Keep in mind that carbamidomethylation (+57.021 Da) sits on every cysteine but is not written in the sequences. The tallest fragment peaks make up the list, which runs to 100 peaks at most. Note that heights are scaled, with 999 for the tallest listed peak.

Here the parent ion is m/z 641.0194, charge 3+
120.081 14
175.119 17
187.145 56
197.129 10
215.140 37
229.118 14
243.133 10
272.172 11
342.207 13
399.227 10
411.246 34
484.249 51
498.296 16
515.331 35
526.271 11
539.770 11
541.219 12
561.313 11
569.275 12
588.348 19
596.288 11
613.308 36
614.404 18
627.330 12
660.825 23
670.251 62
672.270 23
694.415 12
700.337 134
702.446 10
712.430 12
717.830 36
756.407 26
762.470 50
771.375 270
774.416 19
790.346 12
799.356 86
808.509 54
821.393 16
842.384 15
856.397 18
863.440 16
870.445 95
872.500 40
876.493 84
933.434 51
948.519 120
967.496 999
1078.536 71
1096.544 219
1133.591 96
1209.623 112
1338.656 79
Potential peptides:
  TLLGVVELEPVASSDVHR (0.99)
Mods: none | Chemical formula: C84H141N23O28 | Precursor error: +2.5 ppm | Intensity explained: 69% | Stretches of unproven order: T1-L2, L3-V6, V16-H17
Identified fragments:
967.496: y9
771.375: y7
1096.544: y10
700.337: y6
1209.623: y11
870.445: y8
1338.656: y12
1078.536: y10-H2O
187.145: a2
484.249: y9²⁺
215.140: b2
613.308: y5
411.246: y3
660.825: y12-H2O²⁺
175.119: y1
229.118: internal VE
694.415: b7-H2O
712.430: b7
526.271: y4
539.770: y10-H2O²⁺
243.133: internal EL
197.129: b2-H2O

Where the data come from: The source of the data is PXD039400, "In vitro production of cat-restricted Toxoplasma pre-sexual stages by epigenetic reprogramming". Species listed for the study: Homo sapiens and Toxoplasma gondii RH. The sample: strain: RH AP2XII-1 mAID / AP2XI-2 mAID; material: infected human foreskin fibroblast cells; genotype: AP2XII-1 and AP2XI-2 conditional double knockdown (auxin-inducible degron); treatment: indole-3-acetic acid (AP2 depletion); time: 48 h; medium: DMEM with 10% fetal bovine serum. The peptides result from digestion with trypsin. Instrument for these spectra: Q Exactive HF.